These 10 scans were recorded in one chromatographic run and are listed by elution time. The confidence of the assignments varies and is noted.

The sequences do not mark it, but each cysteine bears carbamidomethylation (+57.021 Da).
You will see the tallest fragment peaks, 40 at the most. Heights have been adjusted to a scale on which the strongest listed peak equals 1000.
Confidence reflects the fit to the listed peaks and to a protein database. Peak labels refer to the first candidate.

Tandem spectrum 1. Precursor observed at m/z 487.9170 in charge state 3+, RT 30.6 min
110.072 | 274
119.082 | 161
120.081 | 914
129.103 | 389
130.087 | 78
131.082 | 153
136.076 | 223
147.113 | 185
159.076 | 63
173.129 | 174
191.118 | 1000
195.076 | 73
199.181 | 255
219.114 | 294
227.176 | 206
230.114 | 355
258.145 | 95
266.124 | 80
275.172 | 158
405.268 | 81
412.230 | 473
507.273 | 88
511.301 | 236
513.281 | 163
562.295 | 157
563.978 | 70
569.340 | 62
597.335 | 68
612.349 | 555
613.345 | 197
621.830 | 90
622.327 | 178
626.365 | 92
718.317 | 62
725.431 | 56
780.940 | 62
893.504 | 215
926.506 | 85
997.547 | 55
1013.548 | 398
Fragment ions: 147.113 (y1+), 275.172 (y2+), 412.230 (y3+), 511.301 (y4+), 612.349 (y5+), 725.431 (y6+), 926.506 (y8+), 1013.548 (y9+), 507.273 (y9++), 622.327 (y11++), 219.114 (b2+), 129.103 (y1-H2O+), 130.087 (y1-NH3+), 258.145 (y2-NH3+), 191.118 (a2+), 266.124 (internal-HQ), 110.072 (imm H), 120.081 (imm F)
ID: AFTQ[Deamidated]SSNLTVHQK
Probability correct: 98%

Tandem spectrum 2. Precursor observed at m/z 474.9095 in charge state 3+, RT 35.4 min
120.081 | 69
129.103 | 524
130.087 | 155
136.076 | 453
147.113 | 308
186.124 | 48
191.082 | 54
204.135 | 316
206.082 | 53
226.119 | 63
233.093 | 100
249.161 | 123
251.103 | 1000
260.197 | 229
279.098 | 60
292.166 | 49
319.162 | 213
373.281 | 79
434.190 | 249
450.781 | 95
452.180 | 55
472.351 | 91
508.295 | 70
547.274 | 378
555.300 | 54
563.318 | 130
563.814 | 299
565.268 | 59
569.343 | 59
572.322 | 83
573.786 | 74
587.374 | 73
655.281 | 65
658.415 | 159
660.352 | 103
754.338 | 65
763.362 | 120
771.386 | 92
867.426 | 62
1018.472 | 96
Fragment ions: 147.113 (y1+), 260.197 (y2+), 373.281 (y3+), 472.351 (y4+), 587.374 (y5+), 658.415 (y6+), 450.781 (y8++), 508.295 (y9++), 279.098 (b2+), 129.103 (y1-H2O+), 130.087 (y1-NH3+), 563.814 (y10-H2O++), 251.103 (a2+), 136.076 (imm Y)
ID: DYQ[Deamidated]DNKADVILK
Probability correct: 95%
Likely co-fragmented peptide: LYKDDQLLDDGK [z=3] - 204.135 (y2+), 319.162 (y3+), 434.190 (y4+), 547.274 (y5+), 763.362 (b6+), 1018.472 (y9+)

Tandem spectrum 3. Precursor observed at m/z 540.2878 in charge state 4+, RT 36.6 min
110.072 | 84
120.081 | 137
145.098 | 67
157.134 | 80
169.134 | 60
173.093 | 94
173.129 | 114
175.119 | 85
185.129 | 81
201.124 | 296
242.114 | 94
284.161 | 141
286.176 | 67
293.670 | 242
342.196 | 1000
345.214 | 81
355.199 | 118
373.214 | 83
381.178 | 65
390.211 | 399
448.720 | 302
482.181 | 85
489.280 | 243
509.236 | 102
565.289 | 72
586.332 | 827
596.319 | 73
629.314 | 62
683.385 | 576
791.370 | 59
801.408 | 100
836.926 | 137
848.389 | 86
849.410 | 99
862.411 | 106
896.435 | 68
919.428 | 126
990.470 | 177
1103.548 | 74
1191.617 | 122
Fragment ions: 175.119 (y1+), 390.211 (y4+), 489.280 (y5+), 586.332 (y6+), 293.670 (y6++), 683.385 (y7+), 342.196 (y7++), 1191.617 (y12+), 801.408 (y16++), 836.926 (y17++), 201.124 (b2+), 284.161 (b3-H2O+), 355.199 (b4-H2O+), 173.129 (a2+), 145.098 (internal-TA-CO), 157.134 (internal-AL-CO), 173.093 (internal-TA), 185.129 (internal-AL), 286.176 (internal-TAL), 509.236 (internal-PGPQQ[Deamidated]), 110.072 (imm H)
ID: LSTALAATTHPGPQQ[Deamidated]PPVGASR
Probability correct: 45%
Also possible: LSTALAATTHPGPQ[Deamidated]QPPVGASR (45%)

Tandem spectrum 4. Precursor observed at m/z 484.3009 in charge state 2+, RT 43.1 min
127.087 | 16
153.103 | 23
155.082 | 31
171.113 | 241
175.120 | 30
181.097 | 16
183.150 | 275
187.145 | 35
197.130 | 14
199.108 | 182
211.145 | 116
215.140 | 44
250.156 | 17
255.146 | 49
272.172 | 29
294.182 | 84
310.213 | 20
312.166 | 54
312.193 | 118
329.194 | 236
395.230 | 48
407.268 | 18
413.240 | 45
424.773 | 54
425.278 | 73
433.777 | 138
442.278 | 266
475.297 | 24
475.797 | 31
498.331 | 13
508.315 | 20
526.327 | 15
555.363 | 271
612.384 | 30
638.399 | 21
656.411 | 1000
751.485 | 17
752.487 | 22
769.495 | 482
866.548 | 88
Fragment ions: 175.120 (y1+), 272.172 (y2+), 329.194 (y3+), 442.278 (y4+), 555.363 (y5+), 656.411 (y6+), 769.495 (y7+), 866.548 (y8+), 433.777 (y8++), 199.108 (b2+), 312.193 (b3+), 413.240 (b4+), 526.327 (b5+), 255.146 (y2-NH3+), 312.166 (y3-NH3+), 638.399 (y6-H2O+), 751.485 (y7-H2O+), 424.773 (y8-H2O++), 181.097 (b2-H2O+), 294.182 (b3-H2O+), 395.230 (b4-H2O+), 508.315 (b5-H2O+), 171.113 (a2+), 498.331 (a5+), 475.297 (prec-H2O++), 127.087 (internal-GP-CO), 155.082 (internal-GP), 183.150 (internal-PI-CO), 187.145 (internal-IT-CO), 197.130 (internal-IT-H2O), 211.145 (internal-PI), 215.140 (internal-IT), 425.278 (internal-PITL)
ID: TPITLLGPR
Probability correct: 99%

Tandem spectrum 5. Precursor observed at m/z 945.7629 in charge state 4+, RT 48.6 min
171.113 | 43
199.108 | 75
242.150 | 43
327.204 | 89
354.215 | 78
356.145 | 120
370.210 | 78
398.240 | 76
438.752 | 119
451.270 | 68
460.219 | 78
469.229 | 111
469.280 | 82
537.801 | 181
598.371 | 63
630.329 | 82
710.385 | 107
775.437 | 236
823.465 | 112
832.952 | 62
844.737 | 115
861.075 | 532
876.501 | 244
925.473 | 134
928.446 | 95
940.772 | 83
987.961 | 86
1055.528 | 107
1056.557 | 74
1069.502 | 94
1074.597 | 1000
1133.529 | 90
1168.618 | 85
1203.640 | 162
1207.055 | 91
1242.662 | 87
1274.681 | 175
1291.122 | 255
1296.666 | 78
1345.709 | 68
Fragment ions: 451.270 (y3+), 876.501 (y7+), 438.752 (y7++), 1074.597 (y9+), 537.801 (y9++), 1203.640 (y10+), 1274.681 (y11+), 1345.709 (y12+), 327.204 (b3+), 398.240 (b4+), 469.280 (b5+), 710.385 (b8-H2O+), 823.465 (b9-H2O+), 171.113 (internal-PT-CO), 199.108 (internal-PT), 242.150 (internal-QI), 354.215 (internal-PQK), 370.210 (internal-QIQ)
ID: VVQAASATLPTVPQKPSQNFQIQAAEPTPTQVYIR via the M+1 peak
Probability correct: 90%

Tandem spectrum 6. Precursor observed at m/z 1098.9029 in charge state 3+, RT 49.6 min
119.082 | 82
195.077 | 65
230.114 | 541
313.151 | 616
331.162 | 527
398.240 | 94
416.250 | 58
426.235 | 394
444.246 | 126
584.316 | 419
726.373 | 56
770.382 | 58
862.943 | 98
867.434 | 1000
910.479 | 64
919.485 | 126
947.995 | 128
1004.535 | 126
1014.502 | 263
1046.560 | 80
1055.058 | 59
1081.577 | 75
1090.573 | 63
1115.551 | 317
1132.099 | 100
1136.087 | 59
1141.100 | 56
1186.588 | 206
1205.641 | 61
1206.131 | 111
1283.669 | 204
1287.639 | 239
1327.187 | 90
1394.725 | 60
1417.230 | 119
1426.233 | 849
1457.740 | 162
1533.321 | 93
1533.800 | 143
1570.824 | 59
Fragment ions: 584.316 (y6+), 770.382 (y8+), 867.434 (y9+), 1014.502 (y10+), 1115.551 (y11+), 1186.588 (y12+), 1287.639 (y13+), 1457.740 (y15+), 1570.824 (y16+), 1283.669 (y27++), 1327.187 (y28++), 1426.233 (y30++), 230.114 (b2+), 331.162 (b3+), 444.246 (b4+), 862.943 (b18++), 919.485 (b19++), 947.995 (b20++), 1004.535 (b21++), 1055.058 (b22++), 1090.573 (b23++), 1141.100 (b24++), 1417.230 (y30-H2O++), 313.151 (b3-H2O+), 426.235 (b4-H2O+), 910.479 (b19-H2O++), 1081.577 (b23-H2O++), 1132.099 (b24-H2O++), 1205.641 (b25-H2O++), 1206.131 (b25-NH3++), 416.250 (a4+)
ID: TQTLPTSPAGAHGPHSLALGLTATFPGEPGASPR
Probability correct: 90%

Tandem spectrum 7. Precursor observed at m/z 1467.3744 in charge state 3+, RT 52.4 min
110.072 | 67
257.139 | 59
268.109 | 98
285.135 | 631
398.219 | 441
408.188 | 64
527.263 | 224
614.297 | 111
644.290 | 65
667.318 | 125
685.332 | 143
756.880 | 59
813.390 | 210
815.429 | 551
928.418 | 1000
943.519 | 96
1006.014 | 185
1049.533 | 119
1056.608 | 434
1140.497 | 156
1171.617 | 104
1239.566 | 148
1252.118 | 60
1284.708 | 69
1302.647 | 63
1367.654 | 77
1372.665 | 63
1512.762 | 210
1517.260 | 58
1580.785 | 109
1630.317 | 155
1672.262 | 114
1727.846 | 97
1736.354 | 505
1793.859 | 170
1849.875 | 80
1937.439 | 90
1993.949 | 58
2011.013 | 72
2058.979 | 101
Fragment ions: 815.429 (y7+), 943.519 (y8+), 1056.608 (y9+), 1284.708 (y11+), 2011.013 (y17+), 1006.014 (y17++), 1049.533 (y18++), 1252.118 (y21++), 1302.647 (y22++), 1580.785 (y28++), 1630.317 (y29++), 1736.354 (y31++), 1793.859 (y32++), 285.135 (b2+), 398.219 (b3+), 527.263 (b4+), 614.297 (b5+), 685.332 (b6+), 813.390 (b7+), 928.418 (b8+), 1140.497 (b10+), 1239.566 (b11+), 1672.262 (b30++), 1727.846 (y31-NH3++), 667.318 (b6-H2O+), 257.139 (a2+), 110.072 (imm H)
ID: FHIESAQDPDVGANSVQTYELSPSEHFELDLKPLQENSK via the M+1 peak
Probability correct: 90%

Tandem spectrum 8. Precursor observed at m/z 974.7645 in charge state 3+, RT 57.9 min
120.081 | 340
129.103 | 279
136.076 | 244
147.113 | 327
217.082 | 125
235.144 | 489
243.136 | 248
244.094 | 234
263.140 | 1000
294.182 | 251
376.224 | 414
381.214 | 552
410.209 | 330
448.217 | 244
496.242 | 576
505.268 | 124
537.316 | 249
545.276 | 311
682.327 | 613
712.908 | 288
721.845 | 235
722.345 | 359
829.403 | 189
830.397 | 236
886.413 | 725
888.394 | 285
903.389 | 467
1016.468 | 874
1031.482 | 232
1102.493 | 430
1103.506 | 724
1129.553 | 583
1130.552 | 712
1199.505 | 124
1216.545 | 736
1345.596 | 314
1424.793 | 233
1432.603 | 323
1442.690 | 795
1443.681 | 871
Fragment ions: 147.113 (y1+), 294.182 (y2+), 381.214 (y3+), 496.242 (y4+), 682.327 (y5+), 886.413 (y7+), 1102.493 (y9+), 1216.545 (y10+), 1432.603 (y12+), 545.276 (b5+), 903.389 (b8+), 1016.468 (b9+), 1129.553 (b10+), 129.103 (y1-H2O+), 1199.505 (y10-NH3+), 217.082 (internal-SE), 244.094 (internal-NE), 120.081 (imm F), 1130.552 (b10+ iso1)
ID: KADMVNEDLLSDGTSENESGFWDSFK via the M+1 peak
Probability correct: 90%

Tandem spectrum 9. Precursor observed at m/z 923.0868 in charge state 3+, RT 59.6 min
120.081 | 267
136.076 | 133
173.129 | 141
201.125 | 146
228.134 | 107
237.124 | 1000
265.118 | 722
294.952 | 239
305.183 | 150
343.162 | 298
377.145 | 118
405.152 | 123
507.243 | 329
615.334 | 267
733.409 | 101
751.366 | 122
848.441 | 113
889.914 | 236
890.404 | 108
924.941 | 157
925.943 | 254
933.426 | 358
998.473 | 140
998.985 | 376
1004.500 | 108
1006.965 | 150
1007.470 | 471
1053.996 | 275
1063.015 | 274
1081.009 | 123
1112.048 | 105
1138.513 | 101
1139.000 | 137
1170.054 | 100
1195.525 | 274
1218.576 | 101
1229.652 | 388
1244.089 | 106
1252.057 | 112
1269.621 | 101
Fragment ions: 305.183 (y3+), 507.243 (y5+), 733.409 (y7+), 848.441 (y8+), 889.914 (y16++), 933.426 (y17++), 1006.965 (y18++), 1195.525 (y21++), 1252.057 (y22++), 265.118 (b2+), 237.124 (a2+), 173.129 (internal-IS-CO), 201.125 (internal-IS), 120.081 (imm F), 136.076 (imm Y)
ID: TYLN[Deamidated]DFFSYDVDSDHVDIISDGTK
Probability correct: 50%
Also possible: TYLNDFFSYDVDSDHVDIISDGTK via the M+1 peak (40%)

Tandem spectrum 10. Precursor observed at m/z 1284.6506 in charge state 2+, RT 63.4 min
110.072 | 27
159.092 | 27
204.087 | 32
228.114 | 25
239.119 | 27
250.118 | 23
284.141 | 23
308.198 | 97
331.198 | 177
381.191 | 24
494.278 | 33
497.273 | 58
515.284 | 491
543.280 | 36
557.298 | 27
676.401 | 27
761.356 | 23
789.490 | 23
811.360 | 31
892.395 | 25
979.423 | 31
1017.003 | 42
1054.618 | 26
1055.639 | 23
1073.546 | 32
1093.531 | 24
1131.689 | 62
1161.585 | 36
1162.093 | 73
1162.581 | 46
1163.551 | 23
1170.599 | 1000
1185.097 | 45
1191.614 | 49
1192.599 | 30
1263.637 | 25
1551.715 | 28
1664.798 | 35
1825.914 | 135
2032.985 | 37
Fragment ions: 331.198 (y3+), 515.284 (y5+), 761.356 (y7+), 892.395 (y8+), 979.423 (y9+), 1163.551 (y11+), 1551.715 (y15+), 1664.798 (y16+), 2032.985 (y20+), 1017.003 (y20++), 1073.546 (y21++), 1170.599 (y23++), 497.273 (y5-H2O+), 1161.585 (y23-H2O++), 1162.093 (y23-NH3++), 308.198 (internal-PPL), 159.092 (imm W)
ID: [Acetyl]-WPPLPGTLLTEASALSMMDPSPSK
Probability correct: 90%

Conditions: The analysed material came from Homo sapiens. The sample was digested using trypsin. The data were collected using HCD fragmentation.